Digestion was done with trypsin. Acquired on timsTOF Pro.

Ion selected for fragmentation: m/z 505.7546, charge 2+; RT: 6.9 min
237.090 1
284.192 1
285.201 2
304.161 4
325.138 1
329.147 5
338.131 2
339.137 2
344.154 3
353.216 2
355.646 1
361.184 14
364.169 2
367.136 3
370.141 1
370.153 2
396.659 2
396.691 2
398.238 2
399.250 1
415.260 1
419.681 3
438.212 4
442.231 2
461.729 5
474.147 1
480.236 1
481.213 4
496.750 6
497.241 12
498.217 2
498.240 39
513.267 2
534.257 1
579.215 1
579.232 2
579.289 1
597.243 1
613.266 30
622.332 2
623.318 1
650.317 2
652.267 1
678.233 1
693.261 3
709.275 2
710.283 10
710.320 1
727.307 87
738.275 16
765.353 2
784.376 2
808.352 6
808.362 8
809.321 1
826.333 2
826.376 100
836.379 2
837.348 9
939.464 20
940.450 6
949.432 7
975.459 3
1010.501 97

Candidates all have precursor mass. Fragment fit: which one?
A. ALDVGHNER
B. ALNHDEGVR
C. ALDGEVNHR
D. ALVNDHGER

Best fit: D

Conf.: very high
Assigned peaks: [(304.161, "y2"), (361.184, "y3"), (498.240, "y4"), (613.266, "y5"), (727.307, "y6"), (826.376, "y7"), (939.464, "y8"), (284.192, "b3"), (398.238, "b4"), (513.267, "b5"), (650.317, "b6"), (836.379, "b8"), (344.154, "y3-NH3"), (480.236, "y4-H2O"), (481.213, "y4-NH3"), (710.283, "y6-NH3"), (355.646, "y6-NH3^2"), (808.362, "y7-H2O"), (461.729, "y8-NH3^2"), (622.332, "a6"), (496.750, "precursor-H2O^2"), (497.241, "precursor-NH3^2"), (1010.501, "precursor"), (329.147, "int(VND)"), (367.136, "int(NDH)"), (442.231, "int(LVND)")]